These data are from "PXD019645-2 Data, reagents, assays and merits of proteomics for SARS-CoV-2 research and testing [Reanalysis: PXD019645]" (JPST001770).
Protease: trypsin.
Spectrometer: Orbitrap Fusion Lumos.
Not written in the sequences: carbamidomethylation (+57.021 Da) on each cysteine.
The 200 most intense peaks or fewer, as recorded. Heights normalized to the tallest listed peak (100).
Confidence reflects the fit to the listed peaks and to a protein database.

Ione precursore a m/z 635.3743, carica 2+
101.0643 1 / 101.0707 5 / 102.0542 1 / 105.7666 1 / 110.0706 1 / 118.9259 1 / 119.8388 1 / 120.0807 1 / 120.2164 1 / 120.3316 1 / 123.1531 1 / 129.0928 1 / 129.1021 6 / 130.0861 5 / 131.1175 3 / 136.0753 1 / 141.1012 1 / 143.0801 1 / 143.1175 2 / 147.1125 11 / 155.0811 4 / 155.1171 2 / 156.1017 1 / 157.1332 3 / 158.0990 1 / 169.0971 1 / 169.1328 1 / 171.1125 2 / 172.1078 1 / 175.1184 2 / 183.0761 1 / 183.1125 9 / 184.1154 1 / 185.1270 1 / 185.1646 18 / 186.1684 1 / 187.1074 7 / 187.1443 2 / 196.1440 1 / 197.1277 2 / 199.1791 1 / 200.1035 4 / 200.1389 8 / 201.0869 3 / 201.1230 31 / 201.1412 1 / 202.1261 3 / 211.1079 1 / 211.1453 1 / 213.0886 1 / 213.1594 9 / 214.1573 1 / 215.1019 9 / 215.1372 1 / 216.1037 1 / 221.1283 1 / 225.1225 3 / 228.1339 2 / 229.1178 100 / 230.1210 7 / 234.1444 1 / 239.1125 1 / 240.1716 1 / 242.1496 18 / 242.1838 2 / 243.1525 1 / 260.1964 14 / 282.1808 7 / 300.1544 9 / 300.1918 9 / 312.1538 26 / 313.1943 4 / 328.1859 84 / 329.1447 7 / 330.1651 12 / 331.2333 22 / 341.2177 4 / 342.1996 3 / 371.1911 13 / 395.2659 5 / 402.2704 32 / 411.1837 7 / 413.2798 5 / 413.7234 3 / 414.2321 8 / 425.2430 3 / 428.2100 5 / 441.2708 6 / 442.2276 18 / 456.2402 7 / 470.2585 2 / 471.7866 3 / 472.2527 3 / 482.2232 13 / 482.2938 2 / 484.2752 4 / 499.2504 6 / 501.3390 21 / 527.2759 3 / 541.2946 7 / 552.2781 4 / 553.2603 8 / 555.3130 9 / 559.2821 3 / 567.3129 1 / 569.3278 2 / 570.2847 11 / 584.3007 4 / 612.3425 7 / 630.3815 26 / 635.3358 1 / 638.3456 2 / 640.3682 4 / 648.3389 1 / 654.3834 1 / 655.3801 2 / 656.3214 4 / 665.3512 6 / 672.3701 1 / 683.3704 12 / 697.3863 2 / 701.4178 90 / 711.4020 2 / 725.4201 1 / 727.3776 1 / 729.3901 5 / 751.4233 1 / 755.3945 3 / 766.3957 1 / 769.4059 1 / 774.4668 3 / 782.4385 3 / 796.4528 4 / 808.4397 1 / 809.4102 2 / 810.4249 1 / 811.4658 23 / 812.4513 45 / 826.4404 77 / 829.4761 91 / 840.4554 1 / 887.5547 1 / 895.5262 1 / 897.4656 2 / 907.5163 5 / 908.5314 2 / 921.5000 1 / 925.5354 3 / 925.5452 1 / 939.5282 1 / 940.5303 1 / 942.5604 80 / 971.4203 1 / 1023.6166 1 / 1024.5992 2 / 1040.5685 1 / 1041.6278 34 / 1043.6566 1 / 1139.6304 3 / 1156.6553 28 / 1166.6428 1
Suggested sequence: IDVLQAEVAALK - near certain
Modified residues: none
Formula: C57H100N14O18
Calculated monoisotopic mass: 1268.7340 Da
Matched intensity: 71%
Cleavages seen: 11 of 11
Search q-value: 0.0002
Measured neutral mass: 1268.734 Da
Residues the ladder does not order: none
Annotation: 147.11: y1, 260.20: y2, 331.23: y3, 402.27: y4, 501.34: y5, 630.38: y6, 701.42: y7, 829.48: y8, 942.56: y9, 471.79: y9^2, 1041.63: y10, 1156.66: y11, 229.12: b2, 328.19: b3, 441.27: b4, 569.33: b5, 640.37: b6, 769.41: b7, 129.10: y1-18, 130.09: y1-17, 242.18: y2-18, 811.47: y8-18, 812.45: y8-17, 925.54: y9-17, 1023.62: y10-18, 1024.60: y10-17, 1139.63: y11-17, 211.11: b2-18, 921.50: b9-18, 201.12: a2, 300.19: a3, 143.08: int. AA, 143.12: int. VA-28, 157.13: int. AL-28, 171.11: int. VA, 172.11: int. QA-28, 183.08: int. AE-18, 185.13: int. AL, 185.16: int. VL-28, 187.11: int. DV-28, 200.10: int. QA, 201.09: int. AE, 213.16: int. VL, 215.10: int. DV, 242.15: int. LQ, 300.15: int. AEV, 329.14: int. QAE, 341.22: int. VLQ, 371.19: int. AEVA, 428.21: int. QAEV, 442.23: int. LQAE, 101.07: imm(Q), 102.05: imm(E), 186.17: int. VL-28 13C, 202.13: a2 13C, 216.10: int. DV 13C, 230.12: b2 13C, 243.15: int. LQ 13C